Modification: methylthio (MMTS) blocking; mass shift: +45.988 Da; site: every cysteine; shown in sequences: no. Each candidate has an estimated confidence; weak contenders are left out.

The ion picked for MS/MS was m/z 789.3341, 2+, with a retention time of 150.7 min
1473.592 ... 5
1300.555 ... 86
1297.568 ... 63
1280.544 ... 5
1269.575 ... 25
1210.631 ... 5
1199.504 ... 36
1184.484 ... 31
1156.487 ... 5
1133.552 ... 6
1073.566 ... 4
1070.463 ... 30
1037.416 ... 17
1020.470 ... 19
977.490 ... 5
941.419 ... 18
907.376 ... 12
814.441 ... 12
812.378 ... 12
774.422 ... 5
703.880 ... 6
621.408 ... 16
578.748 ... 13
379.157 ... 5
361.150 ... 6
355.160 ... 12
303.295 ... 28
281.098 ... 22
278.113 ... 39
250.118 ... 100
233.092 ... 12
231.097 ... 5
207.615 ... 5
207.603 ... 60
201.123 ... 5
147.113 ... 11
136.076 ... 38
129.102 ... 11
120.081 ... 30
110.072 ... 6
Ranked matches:
1. NYTEEEDRFLIC (confident, 99%)
Elemental formula: C67H100N16O24S2 | Precursor error: -0.1 ppm | Measured neutral mass: 1576.654 Da
Peak identities:
- y2, 281.098
- y6, 812.378
- y7, 941.419
- y8, 1070.463
- y9, 1199.504
- y10, 1300.555
- b2, 278.113
- b3, 379.157
- b8, 1037.416
- b9, 1184.484
- b10, 1297.568
- b3-H2O, 361.150
- b10-NH3, 1280.544
- a2, 250.118
- a9, 1156.487
- a10, 1269.575
- TE internal, 231.097
- Imm-F, 120.081
- Imm-Y, 136.076

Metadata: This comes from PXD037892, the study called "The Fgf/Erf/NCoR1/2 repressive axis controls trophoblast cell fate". Derived from Mus musculus. Sample details: strain: TSGFP trophoblast stem cell line; material: trophoblast stem cells; genotype: Tbl1x-3xFlag overexpression; treatment: PD0325901; dose: 3 µM; extract: anti-FLAG co-immunoprecipitation of nuclear extract, on-bead digest; method: Q Exactive HF. Proteolysis was carried out with trypsin. These are HCD spectra.